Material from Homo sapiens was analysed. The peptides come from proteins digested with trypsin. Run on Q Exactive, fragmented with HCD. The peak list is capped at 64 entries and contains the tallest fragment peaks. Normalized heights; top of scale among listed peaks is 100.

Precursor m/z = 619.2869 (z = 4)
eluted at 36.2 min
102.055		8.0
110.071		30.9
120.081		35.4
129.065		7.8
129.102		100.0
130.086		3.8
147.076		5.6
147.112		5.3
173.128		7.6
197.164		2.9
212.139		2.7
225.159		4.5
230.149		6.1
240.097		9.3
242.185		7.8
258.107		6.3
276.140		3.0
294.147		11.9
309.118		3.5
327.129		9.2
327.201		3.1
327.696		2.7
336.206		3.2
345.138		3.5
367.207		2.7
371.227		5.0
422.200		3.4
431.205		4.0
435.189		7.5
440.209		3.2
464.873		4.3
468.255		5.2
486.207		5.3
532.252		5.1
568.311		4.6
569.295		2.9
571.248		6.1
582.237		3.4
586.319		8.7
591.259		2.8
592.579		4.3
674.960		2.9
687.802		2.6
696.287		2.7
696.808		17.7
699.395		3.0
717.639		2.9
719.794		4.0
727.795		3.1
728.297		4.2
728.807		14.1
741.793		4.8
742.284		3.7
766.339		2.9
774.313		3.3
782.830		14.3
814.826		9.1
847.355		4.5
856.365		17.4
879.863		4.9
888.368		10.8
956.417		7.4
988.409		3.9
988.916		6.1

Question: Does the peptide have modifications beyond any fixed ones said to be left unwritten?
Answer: Yes, it bears oxidation on M19.

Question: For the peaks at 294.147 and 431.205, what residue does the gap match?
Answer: The gap is 137.058, which matches histidine (H), residue mass 137.059.

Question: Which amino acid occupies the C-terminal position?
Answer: Lysine, symbol K.

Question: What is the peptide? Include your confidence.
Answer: LKEQSIFGDHRDEEEETHM(+15.99)K (prob. 0.99)

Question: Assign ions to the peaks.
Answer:
y1-H2O	129.102
imm(F)	120.081
imm(H)	110.071
y11-CH4SO^2	696.808
y14-CH4SO^2	856.365
y13-CH4SO^2	782.830
y11^2	728.807
y2	294.147
y14^2	888.368
int EQS-H2O	327.129
y13^2	814.826
b5	586.319
imm(E)	102.055
b2	242.185
y2-CH4SO	230.149
y11^3	486.207
y1	147.112
y4-CH4SO	468.255
y4	532.252
b3	371.227
b5-H2O	568.311
b2-NH3	225.159
y14^3	592.579
y11-H2O^2	719.794
y3	431.205
y1-NH3	130.086
int EQS	345.138
b6	699.395
b5-NH3	569.295
y3-CH4SO	367.207